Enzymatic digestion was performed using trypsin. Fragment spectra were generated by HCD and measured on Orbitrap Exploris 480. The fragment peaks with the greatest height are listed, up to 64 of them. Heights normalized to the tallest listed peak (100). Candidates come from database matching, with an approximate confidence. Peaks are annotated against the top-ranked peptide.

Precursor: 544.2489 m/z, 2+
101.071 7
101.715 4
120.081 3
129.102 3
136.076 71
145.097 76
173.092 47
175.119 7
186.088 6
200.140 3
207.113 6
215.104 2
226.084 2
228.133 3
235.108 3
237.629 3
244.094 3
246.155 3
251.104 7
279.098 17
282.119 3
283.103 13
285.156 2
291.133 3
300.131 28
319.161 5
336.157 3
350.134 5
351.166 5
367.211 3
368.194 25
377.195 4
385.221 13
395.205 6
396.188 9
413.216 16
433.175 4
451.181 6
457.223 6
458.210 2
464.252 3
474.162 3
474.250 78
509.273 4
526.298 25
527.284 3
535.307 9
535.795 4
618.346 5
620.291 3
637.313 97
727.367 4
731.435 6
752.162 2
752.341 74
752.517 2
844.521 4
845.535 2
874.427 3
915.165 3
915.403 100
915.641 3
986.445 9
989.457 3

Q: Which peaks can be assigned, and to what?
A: 136.076 is immonium Y, 145.097 is a2, 173.092 is b2, 175.119 is y1, 207.113 is AY-28 internal, 235.108 is AY internal, 237.629 is y4(2+), 246.155 is y2, 251.104 is YD-28 internal, 279.098 is YD internal, 319.161 is y5(2+), 336.157 is b3, 350.134 is AYD internal, 377.195 is y3, 433.175 is b4-18, 451.181 is b4, 457.223 is y4-17, 458.210 is y7(2+), 474.250 is y4, 620.291 is y5-17, 637.313 is y5, 752.341 is y6, 915.403 is y7, 986.445 is y8

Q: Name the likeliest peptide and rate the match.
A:
  TAYDYPMAR (confidence 0.99)

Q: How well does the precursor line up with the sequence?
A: The error is +2.6 ppm relative to the theoretical m/z of 544.2475.

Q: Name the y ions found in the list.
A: y1, y2, y3, y4, y5, y6, y7 and y8.

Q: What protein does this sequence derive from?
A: 3-methyl-2-oxobutanoate hydroxymethyltransferase (panB, A0A1M4WL42, Desulfofundulus australicus), residues 25 to 33 (other genes whose proteins hold it: 2).